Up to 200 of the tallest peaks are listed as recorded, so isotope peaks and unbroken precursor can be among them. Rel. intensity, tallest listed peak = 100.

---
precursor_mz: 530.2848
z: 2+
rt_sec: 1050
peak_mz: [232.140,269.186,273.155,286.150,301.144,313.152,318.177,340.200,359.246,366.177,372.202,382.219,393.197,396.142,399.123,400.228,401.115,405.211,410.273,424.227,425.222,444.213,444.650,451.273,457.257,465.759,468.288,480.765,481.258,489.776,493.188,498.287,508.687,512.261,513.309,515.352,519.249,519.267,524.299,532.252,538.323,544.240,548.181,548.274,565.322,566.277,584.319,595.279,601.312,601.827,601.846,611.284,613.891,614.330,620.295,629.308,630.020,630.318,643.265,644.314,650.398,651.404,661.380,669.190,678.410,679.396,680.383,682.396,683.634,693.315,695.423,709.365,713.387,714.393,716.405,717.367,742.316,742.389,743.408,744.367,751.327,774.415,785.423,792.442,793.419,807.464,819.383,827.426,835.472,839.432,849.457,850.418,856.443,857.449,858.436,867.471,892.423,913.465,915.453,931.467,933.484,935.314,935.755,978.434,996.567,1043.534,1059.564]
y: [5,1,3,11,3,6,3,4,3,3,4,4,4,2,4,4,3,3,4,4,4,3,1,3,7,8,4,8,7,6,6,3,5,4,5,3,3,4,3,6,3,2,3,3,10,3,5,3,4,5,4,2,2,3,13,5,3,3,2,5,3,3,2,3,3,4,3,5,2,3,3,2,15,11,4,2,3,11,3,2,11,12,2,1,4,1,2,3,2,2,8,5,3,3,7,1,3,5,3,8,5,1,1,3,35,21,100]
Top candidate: ERPM(ox)VINGK
Conf.: 0.90
PTMs: oxidation on M4
Calculated monoisotopic mass: 1058.5543 Da
Precursor error: +0.7 ppm
Bond coverage: 6 of 8
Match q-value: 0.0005
Protein's organism: Caulobacter vibrioides
Residues the ladder does not order: P3-V5
Annotation: y3 at 318.177, y7 at 774.415, y8++ at 465.759, b2 at 286.150, b5 at 629.308, b6 at 742.389, b7 at 856.443, b8 at 913.465, y5-NH3 at 513.309, b3-NH3 at 366.177, b8-CH4SO at 849.457, a5 at 601.312, a6 at 714.393, precursor-CH4SO++ at 498.287, precursor at 1059.564, b7 isotope at 857.449

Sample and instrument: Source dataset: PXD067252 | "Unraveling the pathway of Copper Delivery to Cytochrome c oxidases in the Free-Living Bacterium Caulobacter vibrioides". Organism: Caulobacter vibrioides NA1000. Recorded for this sample: strain: NA1000; material: whole cells. The protein sample was treated with trypsin for digestion. Instrument for these spectra: timsTOF Pro.